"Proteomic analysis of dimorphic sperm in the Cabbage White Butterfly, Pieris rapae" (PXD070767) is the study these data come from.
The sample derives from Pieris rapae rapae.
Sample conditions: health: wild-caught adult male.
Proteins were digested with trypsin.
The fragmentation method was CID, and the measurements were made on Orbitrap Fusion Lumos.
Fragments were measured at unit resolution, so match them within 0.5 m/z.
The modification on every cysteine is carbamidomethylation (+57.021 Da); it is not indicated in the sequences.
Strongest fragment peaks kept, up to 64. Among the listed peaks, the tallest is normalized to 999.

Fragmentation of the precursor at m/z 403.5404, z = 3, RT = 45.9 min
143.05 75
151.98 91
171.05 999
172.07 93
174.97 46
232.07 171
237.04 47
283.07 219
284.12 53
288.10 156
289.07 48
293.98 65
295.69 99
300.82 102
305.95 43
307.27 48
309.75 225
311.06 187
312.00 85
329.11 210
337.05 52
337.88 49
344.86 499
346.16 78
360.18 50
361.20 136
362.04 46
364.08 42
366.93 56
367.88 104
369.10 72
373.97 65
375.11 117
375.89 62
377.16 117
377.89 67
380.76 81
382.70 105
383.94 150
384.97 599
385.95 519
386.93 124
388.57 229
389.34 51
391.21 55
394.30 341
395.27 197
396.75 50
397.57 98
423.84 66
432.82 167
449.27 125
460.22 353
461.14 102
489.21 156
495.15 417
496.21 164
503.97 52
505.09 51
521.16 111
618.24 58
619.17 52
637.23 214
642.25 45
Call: KQYTPMDIGR [almost certain, 99%]
Mods: none
Chemical formula: C52H85N15O16S
Error: -2.1 ppm
Intensity explained: 23%
Bond coverage: 6 of 9
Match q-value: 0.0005
Fragment matches: 174.97: y1 +R | 232.07: y2 +G | 460.22: y4 +DI | 344.86: y6++ +PM | 521.16: b4 | 618.24: b5 +P | 309.75: b5++ | 375.11: b6++ +M | 432.82: b7++ +D | 489.21: b8++ +I | 300.82: b5-H2O++ | 397.57: precursor-H2O+++ | 461.14: y4 isotope